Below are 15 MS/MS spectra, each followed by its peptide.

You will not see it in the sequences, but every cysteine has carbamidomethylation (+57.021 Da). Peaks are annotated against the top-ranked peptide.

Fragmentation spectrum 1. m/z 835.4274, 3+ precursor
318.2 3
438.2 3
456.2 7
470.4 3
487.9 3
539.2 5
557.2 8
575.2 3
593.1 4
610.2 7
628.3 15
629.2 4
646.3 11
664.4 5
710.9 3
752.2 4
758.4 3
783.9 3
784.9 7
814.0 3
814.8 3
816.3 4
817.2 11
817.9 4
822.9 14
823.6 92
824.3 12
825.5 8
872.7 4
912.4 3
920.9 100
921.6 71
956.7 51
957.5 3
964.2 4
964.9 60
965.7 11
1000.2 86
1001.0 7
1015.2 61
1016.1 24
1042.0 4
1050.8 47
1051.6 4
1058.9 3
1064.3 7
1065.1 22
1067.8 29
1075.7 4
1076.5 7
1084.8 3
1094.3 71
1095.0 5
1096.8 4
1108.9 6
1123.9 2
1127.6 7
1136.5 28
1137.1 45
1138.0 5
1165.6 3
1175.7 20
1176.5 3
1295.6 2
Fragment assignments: [(825.5, "y8"), (872.7, "y16++"), (920.9, "y17++"), (956.7, "y18++"), (1000.2, "y19++"), (1050.8, "y20++"), (1094.3, "y21++"), (1175.7, "y22++"), (318.2, "b3"), (593.1, "b6"), (664.4, "b7"), (1165.6, "b23++"), (575.2, "b6-H2O"), (646.3, "b7-H2O")]
Match: GPYSTSAPSIEDQAQFPTLGGKPR (90%)
Observed mass: 2503.260 Da

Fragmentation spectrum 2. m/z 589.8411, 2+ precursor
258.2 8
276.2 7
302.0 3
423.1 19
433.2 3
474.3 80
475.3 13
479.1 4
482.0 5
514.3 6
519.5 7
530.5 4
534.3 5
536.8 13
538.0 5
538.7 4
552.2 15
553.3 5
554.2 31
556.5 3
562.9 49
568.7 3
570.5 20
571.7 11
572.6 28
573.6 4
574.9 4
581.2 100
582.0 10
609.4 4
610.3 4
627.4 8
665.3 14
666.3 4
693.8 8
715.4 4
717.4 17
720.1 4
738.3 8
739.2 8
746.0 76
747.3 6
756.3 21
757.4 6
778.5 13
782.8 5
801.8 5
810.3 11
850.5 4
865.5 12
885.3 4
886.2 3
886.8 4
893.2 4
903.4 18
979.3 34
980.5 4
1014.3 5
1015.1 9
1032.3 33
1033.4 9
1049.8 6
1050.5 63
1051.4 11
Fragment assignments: [(276.2, "y2"), (423.1, "y3"), (552.2, "y4"), (665.3, "y5"), (778.5, "y6"), (865.5, "y7"), (433.2, "y7++"), (979.3, "y8"), (1050.5, "y9"), (514.3, "b5"), (627.4, "b6"), (756.3, "b7"), (903.4, "b8"), (1032.3, "b9"), (609.4, "b6-H2O"), (610.3, "b6-NH3"), (738.3, "b7-H2O"), (739.2, "b7-NH3"), (885.3, "b8-H2O"), (1014.3, "b9-H2O"), (581.2, "parent-H2O++"), (553.3, "y4 M+1"), (666.3, "y5 M+1"), (757.4, "b7 M+1"), (1051.4, "y9 M+1")]
Match: KANSLLEFEK (99%)
Observed mass: 1177.668 Da

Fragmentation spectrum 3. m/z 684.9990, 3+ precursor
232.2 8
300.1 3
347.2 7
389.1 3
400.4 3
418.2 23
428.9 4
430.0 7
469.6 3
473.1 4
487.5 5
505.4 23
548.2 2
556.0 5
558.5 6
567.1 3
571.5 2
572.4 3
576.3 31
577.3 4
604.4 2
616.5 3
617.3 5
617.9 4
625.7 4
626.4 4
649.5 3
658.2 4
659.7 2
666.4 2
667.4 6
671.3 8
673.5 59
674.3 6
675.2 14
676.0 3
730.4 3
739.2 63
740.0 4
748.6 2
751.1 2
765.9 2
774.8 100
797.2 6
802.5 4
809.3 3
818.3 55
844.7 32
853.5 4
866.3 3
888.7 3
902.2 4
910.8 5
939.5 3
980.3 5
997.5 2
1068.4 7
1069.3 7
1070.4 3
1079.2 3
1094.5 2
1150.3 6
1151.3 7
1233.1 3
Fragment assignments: [(232.2, "y2"), (347.2, "y3"), (418.2, "y4"), (505.4, "y5"), (576.3, "y6"), (802.5, "y8"), (300.1, "b3"), (866.3, "b9"), (980.3, "b11"), (626.4, "b14++"), (739.2, "b16++"), (774.8, "b17++"), (818.3, "b18++"), (671.3, "y7-H2O"), (577.3, "y6 M+1")]
Match: (ac)-ADATHAAADGGVATILASADGR (99%)
Observed mass: 2051.975 Da

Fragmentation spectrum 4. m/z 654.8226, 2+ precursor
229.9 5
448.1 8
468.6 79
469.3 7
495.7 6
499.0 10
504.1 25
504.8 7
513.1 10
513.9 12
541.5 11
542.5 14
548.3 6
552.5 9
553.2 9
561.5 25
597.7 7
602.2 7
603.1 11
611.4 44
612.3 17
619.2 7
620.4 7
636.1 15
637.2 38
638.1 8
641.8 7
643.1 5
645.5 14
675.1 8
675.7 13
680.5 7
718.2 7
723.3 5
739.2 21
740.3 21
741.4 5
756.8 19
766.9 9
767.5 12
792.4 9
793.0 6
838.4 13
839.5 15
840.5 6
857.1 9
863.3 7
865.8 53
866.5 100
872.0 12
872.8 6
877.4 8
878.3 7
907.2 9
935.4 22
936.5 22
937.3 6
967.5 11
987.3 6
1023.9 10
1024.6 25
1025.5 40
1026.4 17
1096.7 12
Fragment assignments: [(680.5, "y5"), (767.5, "y6"), (967.5, "y8"), (1096.7, "y9"), (542.5, "b5"), (548.3, "y4-NH3"), (611.4, "b6-H2O"), (612.3, "b6-H2O M+1")]
Match: LVESLSDQDFR (90%)
Observed mass: 1307.631 Da

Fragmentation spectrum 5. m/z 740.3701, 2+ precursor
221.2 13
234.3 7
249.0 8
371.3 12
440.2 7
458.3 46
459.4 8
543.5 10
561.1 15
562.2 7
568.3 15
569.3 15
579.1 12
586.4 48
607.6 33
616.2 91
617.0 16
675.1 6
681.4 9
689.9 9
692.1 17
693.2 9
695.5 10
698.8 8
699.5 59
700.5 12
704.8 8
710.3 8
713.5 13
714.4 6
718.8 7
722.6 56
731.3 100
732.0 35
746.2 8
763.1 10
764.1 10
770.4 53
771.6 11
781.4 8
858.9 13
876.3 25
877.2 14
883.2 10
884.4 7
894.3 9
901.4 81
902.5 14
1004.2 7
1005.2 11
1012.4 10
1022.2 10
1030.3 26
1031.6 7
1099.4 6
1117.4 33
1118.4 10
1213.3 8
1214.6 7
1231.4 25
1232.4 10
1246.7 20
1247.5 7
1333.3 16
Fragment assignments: [(234.3, "y2"), (371.3, "y3"), (458.3, "y4"), (586.4, "y5"), (699.5, "y6"), (770.4, "y7"), (901.4, "y8"), (1030.3, "y9"), (1117.4, "y10"), (1231.4, "y11"), (616.2, "y11++"), (689.9, "y12++"), (249.0, "b2"), (579.1, "b5"), (710.3, "b6"), (781.4, "b7"), (894.3, "b8"), (1022.2, "b9"), (1246.7, "b11"), (1333.3, "b12"), (440.2, "y4-H2O"), (568.3, "y5-H2O"), (569.3, "y5-NH3"), (1012.4, "y9-H2O"), (1099.4, "y10-H2O"), (561.1, "b5-H2O"), (692.1, "b6-H2O"), (876.3, "b8-H2O"), (221.2, "a2"), (731.3, "parent-H2O++"), (459.4, "y4 M+1"), (700.5, "y6 M+1"), (877.2, "b8-H2O M+1"), (902.5, "y8 M+1"), (1118.4, "y10 M+1"), (1232.4, "y11 M+1"), (1247.5, "b11 M+1")]
Match: TFNSEMALQSHSK (99%)
Observed mass: 1478.726 Da

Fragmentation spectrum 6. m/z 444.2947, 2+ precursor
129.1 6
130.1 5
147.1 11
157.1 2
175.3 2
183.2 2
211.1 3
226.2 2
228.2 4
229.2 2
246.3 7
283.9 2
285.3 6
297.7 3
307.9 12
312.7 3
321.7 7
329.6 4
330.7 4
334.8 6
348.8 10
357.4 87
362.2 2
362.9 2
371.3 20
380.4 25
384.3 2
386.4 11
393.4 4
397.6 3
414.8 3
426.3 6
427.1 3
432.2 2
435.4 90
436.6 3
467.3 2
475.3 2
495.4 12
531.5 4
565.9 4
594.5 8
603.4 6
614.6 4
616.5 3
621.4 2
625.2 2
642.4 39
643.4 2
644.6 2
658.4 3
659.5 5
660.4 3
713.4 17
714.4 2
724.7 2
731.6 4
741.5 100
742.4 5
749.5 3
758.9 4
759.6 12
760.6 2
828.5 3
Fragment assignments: [(147.1, "y1"), (246.3, "y2"), (393.4, "y3"), (603.4, "y5"), (285.3, "b2"), (495.4, "b4"), (642.4, "b5"), (741.5, "b6"), (371.3, "b6++"), (228.2, "y2-H2O"), (713.4, "a6 or y6-H2O"), (435.4, "parent-H2O++"), (643.4, "b5 M+1"), (742.4, "b6 M+1")]
Match: RKPLFVK (95%)
Observed mass: 886.575 Da

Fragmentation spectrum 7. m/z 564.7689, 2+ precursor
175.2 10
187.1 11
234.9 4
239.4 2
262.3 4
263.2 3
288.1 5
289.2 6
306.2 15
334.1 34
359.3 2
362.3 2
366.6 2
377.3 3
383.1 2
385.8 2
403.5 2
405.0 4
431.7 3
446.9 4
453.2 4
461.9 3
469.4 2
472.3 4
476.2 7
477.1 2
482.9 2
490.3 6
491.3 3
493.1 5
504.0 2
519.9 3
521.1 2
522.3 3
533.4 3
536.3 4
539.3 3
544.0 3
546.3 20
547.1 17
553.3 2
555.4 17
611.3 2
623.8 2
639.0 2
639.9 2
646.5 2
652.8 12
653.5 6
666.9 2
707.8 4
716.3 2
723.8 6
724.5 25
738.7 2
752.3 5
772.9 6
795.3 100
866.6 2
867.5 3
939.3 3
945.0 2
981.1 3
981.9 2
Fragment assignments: [(262.3, "y2"), (490.3, "y4"), (724.5, "y6"), (795.3, "y7"), (334.1, "b2"), (405.0, "b3"), (476.2, "b4"), (752.3, "b6"), (867.5, "b7"), (472.3, "y4-H2O"), (306.2, "a2"), (477.1, "b4 M+1")]
Match: FWAAYIDDK (99%)
Observed mass: 1127.523 Da

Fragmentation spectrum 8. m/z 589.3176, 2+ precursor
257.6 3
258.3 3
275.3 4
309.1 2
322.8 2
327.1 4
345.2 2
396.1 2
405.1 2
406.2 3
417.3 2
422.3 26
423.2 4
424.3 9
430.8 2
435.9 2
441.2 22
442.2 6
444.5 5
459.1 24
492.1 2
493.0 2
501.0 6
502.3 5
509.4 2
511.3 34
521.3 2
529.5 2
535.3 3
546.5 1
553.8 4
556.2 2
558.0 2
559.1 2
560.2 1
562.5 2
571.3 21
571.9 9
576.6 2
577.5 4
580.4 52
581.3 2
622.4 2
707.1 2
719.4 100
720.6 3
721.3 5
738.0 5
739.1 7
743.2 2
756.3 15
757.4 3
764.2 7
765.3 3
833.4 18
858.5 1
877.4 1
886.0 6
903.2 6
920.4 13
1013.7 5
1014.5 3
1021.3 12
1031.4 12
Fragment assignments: [(422.3, "y3"), (535.3, "y4"), (719.4, "y6"), (833.4, "y7"), (417.3, "y7++"), (920.4, "y8"), (1021.3, "y9"), (511.3, "y9++"), (459.1, "b5"), (756.3, "b8"), (1031.4, "b10"), (327.1, "b4-H2O"), (441.2, "b5-H2O"), (580.4, "parent-H2O++"), (423.2, "y3 M+1"), (757.4, "b8 M+1")]
Match: GVTSNPSIFQK (99%)
Observed mass: 1176.621 Da

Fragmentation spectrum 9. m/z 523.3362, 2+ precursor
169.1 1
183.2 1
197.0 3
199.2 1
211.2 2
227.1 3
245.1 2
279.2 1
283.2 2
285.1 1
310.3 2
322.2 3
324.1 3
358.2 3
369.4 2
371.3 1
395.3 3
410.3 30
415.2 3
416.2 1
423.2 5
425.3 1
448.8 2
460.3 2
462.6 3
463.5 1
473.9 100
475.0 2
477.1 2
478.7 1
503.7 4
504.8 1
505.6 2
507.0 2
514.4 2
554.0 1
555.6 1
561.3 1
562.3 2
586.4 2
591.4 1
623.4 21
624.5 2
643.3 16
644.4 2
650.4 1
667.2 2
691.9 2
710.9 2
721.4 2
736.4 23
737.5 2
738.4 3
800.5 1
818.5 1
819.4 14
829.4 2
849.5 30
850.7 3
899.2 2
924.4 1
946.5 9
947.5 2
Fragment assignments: [(460.3, "y4"), (623.4, "y5"), (736.4, "y6"), (849.5, "y7"), (946.5, "y8"), (473.9, "y8++"), (197.0, "b2"), (310.3, "b3"), (423.2, "b4"), (395.3, "a4"), (514.4, "parent-H2O++"), (624.5, "y5 M+1"), (737.5, "y6 M+1"), (850.7, "y7 M+1"), (947.5, "y8 M+1")]
Match: VPLIYSLLK (99%)
Observed mass: 1044.658 Da

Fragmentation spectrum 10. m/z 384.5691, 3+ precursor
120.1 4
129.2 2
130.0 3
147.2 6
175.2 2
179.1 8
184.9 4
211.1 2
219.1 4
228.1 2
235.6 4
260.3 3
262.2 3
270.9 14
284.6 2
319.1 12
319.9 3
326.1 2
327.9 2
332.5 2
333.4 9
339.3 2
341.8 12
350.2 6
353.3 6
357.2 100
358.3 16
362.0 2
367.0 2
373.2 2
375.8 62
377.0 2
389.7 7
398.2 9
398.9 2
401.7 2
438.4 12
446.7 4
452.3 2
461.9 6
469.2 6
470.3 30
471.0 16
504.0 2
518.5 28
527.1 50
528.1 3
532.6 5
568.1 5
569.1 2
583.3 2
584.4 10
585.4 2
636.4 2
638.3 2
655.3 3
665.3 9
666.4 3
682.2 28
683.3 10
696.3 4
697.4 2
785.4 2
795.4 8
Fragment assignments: [(147.2, "y1"), (260.3, "y2"), (357.2, "y3"), (179.1, "y3++"), (470.3, "y4"), (584.4, "y5"), (527.1, "y9++"), (350.2, "b3"), (682.2, "b6"), (341.8, "b6++"), (795.4, "b7"), (398.2, "b7++"), (130.0, "y1-NH3"), (120.1, "immonium F"), (358.3, "y3 M+1"), (585.4, "y5 M+1"), (683.3, "b6 M+1")]
Match: VIHFANLPLK (99%)
Observed mass: 1150.685 Da

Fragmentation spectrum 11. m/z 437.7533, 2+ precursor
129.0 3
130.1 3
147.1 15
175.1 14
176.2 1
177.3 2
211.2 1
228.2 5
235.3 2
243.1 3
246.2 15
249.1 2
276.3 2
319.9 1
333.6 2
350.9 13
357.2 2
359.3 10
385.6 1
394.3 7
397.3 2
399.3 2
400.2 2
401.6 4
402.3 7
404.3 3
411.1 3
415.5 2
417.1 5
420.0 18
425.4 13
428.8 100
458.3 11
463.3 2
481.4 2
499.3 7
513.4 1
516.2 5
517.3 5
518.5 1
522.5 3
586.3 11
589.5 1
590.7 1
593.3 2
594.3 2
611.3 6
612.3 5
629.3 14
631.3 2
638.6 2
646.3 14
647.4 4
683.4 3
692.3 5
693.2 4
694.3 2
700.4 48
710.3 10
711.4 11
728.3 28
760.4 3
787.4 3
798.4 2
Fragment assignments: [(147.1, "y1"), (246.2, "y2"), (359.3, "y3"), (458.3, "y4"), (586.3, "y5"), (700.4, "y6"), (350.9, "y6++"), (787.4, "y7"), (394.3, "y7++"), (175.1, "b2"), (417.1, "b4"), (516.2, "b5"), (629.3, "b6"), (728.3, "b7"), (129.0, "y1-H2O"), (130.1, "y1-NH3"), (228.2, "y2-H2O"), (683.4, "y6-NH3"), (499.3, "b5-NH3"), (611.3, "b6-H2O"), (710.3, "b7-H2O"), (711.4, "b7-NH3"), (428.8, "parent-H2O++")]
Match: SSNQVLVK (99%)
Observed mass: 873.492 Da

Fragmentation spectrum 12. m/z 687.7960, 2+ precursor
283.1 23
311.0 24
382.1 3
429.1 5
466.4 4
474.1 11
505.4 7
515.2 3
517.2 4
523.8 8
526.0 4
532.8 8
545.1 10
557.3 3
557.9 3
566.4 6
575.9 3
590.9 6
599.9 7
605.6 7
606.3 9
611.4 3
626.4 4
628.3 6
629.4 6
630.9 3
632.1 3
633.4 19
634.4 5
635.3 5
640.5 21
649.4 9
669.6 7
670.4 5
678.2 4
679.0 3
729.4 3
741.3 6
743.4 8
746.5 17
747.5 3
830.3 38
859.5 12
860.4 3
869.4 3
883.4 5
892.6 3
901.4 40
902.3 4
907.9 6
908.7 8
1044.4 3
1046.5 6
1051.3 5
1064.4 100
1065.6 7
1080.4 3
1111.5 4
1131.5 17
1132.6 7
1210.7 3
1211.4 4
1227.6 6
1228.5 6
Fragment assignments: [(466.4, "y4"), (743.4, "y6"), (830.3, "y7"), (901.4, "y8"), (1064.4, "y9"), (606.3, "y10++"), (311.0, "b2"), (474.1, "b3"), (545.1, "b4"), (746.5, "b6"), (1228.5, "b10"), (883.4, "y8-H2O"), (1046.5, "y9-H2O"), (729.4, "b6-NH3"), (1080.4, "b9-NH3"), (283.1, "a2"), (517.2, "a4"), (747.5, "b6 M+1"), (902.3, "y8 M+1"), (1065.6, "y9 M+1")]
Match: YFYASNYGMMK (99%)
Observed mass: 1373.577 Da

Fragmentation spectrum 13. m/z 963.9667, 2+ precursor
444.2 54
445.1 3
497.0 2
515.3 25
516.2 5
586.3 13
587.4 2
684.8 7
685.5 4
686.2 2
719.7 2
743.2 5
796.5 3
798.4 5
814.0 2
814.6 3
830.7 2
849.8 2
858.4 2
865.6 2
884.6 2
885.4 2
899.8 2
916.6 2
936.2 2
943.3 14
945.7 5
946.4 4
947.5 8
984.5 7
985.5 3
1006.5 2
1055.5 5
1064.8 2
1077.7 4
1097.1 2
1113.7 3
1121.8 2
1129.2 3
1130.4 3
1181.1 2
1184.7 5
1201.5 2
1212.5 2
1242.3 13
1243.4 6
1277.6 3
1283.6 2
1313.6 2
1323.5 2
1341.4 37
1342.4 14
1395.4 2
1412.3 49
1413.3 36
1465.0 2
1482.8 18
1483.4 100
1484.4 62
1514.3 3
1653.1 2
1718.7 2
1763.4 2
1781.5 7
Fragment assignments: [(444.2, "y4"), (515.3, "y5"), (586.3, "y6"), (685.5, "y7"), (798.4, "y8"), (984.5, "y10"), (1184.7, "y12"), (743.2, "b8"), (943.3, "b10"), (1242.3, "b13"), (1341.4, "b14"), (1412.3, "b15"), (1483.4, "b16"), (445.1, "y4 M+1"), (516.2, "y5 M+1"), (587.4, "y6 M+1"), (985.5, "y10 M+1"), (1243.4, "b13 M+1"), (1342.4, "b14 M+1"), (1413.3, "b15 M+1"), (1484.4, "b16 M+1")]
Match: AAAEAEAEAEGEIVAAPAEK (90%)
Observed mass: 1925.919 Da

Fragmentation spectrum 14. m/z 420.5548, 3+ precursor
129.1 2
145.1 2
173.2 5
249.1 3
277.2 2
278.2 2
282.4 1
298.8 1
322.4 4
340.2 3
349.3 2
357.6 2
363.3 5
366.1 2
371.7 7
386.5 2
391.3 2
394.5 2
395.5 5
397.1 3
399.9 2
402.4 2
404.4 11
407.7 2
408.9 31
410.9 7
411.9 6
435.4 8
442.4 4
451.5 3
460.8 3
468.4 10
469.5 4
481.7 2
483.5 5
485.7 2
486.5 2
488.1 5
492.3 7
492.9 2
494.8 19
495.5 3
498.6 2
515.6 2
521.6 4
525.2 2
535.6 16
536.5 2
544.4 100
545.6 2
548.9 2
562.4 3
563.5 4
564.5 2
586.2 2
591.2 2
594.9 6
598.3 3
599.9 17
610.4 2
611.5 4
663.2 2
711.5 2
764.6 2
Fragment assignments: [(322.4, "y2"), (435.4, "y3"), (563.5, "y4"), (451.5, "y7++"), (494.8, "y8++"), (544.4, "y9++"), (594.9, "y10++"), (173.2, "b2"), (610.4, "b6"), (535.6, "y9-H2O++"), (404.4, "b8-H2O++"), (145.1, "a2"), (468.4, "a5")]
Match: ATVSHNSQLFR (99%)
Observed mass: 1258.643 Da

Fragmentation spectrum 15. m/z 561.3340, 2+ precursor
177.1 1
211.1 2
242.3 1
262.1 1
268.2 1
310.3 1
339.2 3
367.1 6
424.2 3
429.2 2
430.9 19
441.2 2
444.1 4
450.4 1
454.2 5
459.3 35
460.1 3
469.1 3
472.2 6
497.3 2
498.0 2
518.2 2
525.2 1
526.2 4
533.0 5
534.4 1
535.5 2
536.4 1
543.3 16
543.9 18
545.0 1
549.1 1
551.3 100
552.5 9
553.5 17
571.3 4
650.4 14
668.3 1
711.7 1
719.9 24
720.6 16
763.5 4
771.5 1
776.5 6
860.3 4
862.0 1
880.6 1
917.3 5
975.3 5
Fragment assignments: [(551.3, "y5"), (650.4, "y6"), (763.5, "y7"), (860.3, "y8"), (430.9, "y8++"), (917.3, "y9"), (459.3, "y9++"), (533.0, "y10++"), (472.2, "b5"), (571.3, "b6"), (975.3, "b10"), (444.1, "a5"), (543.3, "a6")]
Match: GFGPLVPGHLK (99%)
Observed mass: 1120.653 Da

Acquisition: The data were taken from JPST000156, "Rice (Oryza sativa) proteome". Sample species: Oryza sativa. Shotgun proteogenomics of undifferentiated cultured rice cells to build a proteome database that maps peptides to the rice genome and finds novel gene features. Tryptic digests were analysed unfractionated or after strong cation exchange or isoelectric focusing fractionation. The protein sample was treated with trypsin for digestion. The spectra were recorded on LTQ Orbitrap. Low-resolution MS/MS; allow 0.5 m/z on fragment masses.